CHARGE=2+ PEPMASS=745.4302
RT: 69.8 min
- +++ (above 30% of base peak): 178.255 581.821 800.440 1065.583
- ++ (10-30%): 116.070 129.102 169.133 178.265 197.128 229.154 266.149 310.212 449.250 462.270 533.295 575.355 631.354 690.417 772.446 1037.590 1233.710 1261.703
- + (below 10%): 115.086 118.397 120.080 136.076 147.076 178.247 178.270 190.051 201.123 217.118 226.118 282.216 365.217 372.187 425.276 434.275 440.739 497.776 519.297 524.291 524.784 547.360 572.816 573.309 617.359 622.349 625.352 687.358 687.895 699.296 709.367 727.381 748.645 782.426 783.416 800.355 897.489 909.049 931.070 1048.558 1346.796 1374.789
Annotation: 116.070 -> y1+ +P, 229.154 -> y2+ +L, 425.276 -> y4+ +PV, 690.417 -> y7+ +PPA, 687.358 -> b6+, 800.440 -> b7+ +I, 897.489 -> b8+ +P, 449.250 -> b8++, 497.776 -> b9++ +P, 1065.583 -> b10+ +A, 533.295 -> b10++, 581.821 -> b11++ +P, 1261.703 -> b12+ +V, 631.354 -> b12++, 1374.789 -> b13+ +L, 687.895 -> b13++, 310.212 -> y3-H2O+, 782.426 -> b7-H2O+, 783.416 -> b7-NH3+, 440.739 -> b8-NH3++, 1048.558 -> b10-NH3+, 524.291 -> b10-H2O++, 524.784 -> b10-NH3++, 572.816 -> b11-H2O++, 573.309 -> b11-NH3++, 622.349 -> b12-H2O++, 772.446 -> a7+, 1037.590 -> a10+, 1233.710 -> a12+, 1346.796 -> a13+, 169.133 -> internal PV-CO, 197.128 -> internal PV, 266.149 -> internal PPA, 365.217 -> internal PAPV, 462.270 -> internal PPAPV, 575.355 -> internal PPAPVL, 120.080 -> F immonium
Peptide: QSPRAFIPPAPVLP
Chance of being right: 0.99
Next best: none
Mass error: +0.4 ppm
Intensity explained: 75%
Backbone bonds with an ion: 8 of 13
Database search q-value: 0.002
Source protein: Spondin-2 (SPON2, Q9BUD6)
Position in protein: 246-259
Protein's organism: Homo sapiens
Order taken from the database: Q1-F6

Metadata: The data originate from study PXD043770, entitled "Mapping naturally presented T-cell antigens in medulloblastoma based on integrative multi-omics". The analysed material came from Homo sapiens. The sample: material: brain tumor tissue; clinical group: medulloblastoma; extract: HLA class II immunoprecipitation (Tü39 and L243). Was there a digestion step? No, the peptides were measured without protease treatment. Instrument: Orbitrap Fusion Lumos; fragmentation: HCD.